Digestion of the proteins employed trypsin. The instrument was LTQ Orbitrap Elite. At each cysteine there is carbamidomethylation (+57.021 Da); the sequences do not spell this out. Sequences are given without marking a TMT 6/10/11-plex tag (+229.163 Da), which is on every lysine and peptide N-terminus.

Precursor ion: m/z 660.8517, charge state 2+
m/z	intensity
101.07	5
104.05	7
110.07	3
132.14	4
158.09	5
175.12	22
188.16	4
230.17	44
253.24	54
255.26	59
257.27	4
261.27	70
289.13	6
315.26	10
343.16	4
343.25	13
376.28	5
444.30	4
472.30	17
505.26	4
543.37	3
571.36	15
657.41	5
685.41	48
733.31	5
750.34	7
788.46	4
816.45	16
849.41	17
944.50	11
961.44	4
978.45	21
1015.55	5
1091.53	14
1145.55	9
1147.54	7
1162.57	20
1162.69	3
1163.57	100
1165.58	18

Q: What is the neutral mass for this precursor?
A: It comes to 1319.689 Da, via (m/z − 1.00728) × 2.

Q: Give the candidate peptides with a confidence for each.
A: LEVNMQAMR
Conf.: 0.99

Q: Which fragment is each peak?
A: 101.07 (imm. Q) | 104.05 (imm. M) | 158.09 (y1-NH3) | 175.12 (y1) | 230.17 (whole tag) | 289.13 (y2-NH3) | 315.26 (a1) | 343.16 (internal-EVN) | 343.25 (b1) | 444.30 (a2) | 472.30 (b2) | 505.26 (y4) | 543.37 (a3) | 571.36 (b3) | 657.41 (a4) | 685.41 (b4) | 733.31 (y6-NH3) | 750.34 (y6) | 788.46 (a5) | 816.45 (b5) | 849.41 (y7) | 944.50 (b6) | 978.45 (y8) | 1015.55 (b7)